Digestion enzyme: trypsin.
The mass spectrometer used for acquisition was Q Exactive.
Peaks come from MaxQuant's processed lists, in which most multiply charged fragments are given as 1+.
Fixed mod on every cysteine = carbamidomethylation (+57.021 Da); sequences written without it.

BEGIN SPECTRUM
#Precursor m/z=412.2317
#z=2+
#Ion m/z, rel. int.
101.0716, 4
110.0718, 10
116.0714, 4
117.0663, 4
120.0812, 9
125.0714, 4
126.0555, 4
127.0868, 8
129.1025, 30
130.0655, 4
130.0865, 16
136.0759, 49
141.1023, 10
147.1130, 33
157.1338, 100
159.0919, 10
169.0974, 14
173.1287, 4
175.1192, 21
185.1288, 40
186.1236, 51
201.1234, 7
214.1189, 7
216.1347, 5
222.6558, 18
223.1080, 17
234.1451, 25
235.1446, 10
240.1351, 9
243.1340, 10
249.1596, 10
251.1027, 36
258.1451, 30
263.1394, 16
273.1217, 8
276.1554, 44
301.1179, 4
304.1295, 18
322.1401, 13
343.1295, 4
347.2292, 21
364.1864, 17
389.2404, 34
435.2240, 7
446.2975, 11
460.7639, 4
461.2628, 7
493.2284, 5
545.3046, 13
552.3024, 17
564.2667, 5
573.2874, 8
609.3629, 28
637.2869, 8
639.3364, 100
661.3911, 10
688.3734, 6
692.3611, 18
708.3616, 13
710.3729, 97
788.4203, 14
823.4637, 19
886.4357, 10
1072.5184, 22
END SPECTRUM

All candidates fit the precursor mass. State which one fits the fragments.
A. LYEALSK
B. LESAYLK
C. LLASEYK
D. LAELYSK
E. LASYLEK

E, sequence LASYLEK. b and y ions matched: 4 for A, 4 for B, 2 for C, 5 for D and 8 for E.

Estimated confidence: 0.99
Annotation:
157.1338 → a2+
639.3364 → y5+
710.3729 → y6+
136.0759 → imm(Y)
276.1554 → y2+
185.1288 → b2+
251.1027 → internal-SY
389.2404 → y3+
147.1130 → y1+
258.1451 → y2-H2O+
129.1025 → y1-H2O+
304.1295 → internal-ASY-H2O
692.3611 → y6-H2O+
223.1080 → internal-SY-CO
364.1864 → internal-SYL
552.3024 → y4+
130.0865 → y1-NH3+
322.1401 → internal-ASY
243.1340 → internal-LE
435.2240 → b4+
493.2284 → internal-SYLE